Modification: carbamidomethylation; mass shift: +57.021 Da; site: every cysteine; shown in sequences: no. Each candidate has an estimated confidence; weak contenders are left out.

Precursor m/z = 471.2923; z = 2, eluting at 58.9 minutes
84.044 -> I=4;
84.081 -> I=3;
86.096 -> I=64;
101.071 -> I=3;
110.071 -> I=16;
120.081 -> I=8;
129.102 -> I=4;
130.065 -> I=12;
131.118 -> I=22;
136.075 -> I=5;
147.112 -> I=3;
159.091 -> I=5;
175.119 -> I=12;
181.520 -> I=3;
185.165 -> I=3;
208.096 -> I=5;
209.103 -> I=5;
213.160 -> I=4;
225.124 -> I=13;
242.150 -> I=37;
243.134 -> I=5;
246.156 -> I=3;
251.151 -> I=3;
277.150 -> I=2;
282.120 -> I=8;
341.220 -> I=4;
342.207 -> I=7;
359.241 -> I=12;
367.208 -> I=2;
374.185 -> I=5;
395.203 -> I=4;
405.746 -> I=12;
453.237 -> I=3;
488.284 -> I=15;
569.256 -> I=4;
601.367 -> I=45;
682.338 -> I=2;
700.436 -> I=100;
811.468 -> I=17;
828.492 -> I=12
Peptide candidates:
  LQVLEIAR, probability 0.99
Mods: none
Formula: C42H76N12O12
Bonds covered: 7 of 7
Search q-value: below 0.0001
Precursor neutral mass: 940.570 Da
Order taken from the database: none
Marked peaks:
700.436,y6
86.096,immonium L/I
601.367,y5
242.150,b2
811.468,y7-NH3
488.284,y4
225.124,b2-NH3
405.746,y7-H2O^2+
175.119,y1
828.492,y7
359.241,y3
342.207,y6-NH3^2+
243.134,internal LE
84.044,immonium E-H2O
341.220,b3
213.160,internal VL
185.165,internal VL-CO
246.156,y2
101.071,immonium Q

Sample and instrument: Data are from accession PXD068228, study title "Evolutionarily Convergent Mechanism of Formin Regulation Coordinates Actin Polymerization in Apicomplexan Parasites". The sample was prepared from Toxoplasma gondii ME49. Conditions of this sample: strain: ME49; extract: in-gel tryptic digest. The digest was prepared with trypsin. The instrument in this experiment was Orbitrap Eclipse.